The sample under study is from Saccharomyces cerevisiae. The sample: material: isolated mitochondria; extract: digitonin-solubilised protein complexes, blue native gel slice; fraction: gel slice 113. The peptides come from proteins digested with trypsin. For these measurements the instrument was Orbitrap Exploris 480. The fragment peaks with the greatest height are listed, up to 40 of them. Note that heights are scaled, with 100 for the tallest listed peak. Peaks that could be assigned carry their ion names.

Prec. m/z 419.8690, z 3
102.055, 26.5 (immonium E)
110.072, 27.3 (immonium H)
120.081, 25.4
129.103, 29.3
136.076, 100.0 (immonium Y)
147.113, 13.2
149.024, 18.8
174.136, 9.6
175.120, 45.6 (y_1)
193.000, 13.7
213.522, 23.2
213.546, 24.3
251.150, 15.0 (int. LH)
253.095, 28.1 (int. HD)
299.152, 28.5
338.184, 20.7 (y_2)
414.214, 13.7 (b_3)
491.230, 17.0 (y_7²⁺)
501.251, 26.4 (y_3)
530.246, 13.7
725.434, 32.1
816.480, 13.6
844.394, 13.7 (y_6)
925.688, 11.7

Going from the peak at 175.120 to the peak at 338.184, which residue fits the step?
That is a gap of 163.064, so it matches tyrosine (Y) (residue mass 163.063).

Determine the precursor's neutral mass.
The neutral mass is 1256.585 Da, from (m/z − 1.00728) × 3.

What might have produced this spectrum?
YLHDVEYYR
Confidence in the match: 99%